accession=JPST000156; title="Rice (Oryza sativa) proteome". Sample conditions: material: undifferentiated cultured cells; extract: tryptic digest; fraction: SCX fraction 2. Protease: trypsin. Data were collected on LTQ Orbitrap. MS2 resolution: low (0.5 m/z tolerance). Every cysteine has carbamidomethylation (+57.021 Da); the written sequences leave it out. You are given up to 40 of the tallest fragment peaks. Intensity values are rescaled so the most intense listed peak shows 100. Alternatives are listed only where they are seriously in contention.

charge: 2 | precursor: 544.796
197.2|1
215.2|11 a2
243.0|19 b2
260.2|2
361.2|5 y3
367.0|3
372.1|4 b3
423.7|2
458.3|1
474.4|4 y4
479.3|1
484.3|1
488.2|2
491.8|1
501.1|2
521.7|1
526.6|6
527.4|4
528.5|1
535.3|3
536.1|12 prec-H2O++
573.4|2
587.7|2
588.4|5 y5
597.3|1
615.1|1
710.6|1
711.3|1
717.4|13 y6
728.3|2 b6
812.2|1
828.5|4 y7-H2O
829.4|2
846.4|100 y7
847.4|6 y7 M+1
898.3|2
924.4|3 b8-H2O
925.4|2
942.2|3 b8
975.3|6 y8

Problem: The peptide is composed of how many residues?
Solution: The peptide is 9 residues long.

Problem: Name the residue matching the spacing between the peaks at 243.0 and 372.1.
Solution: The gap equals 129.1 and corresponds to glutamate (E), which has a residue mass of 129.0.

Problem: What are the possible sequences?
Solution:
#1 LEEENLTLK, confident, 99%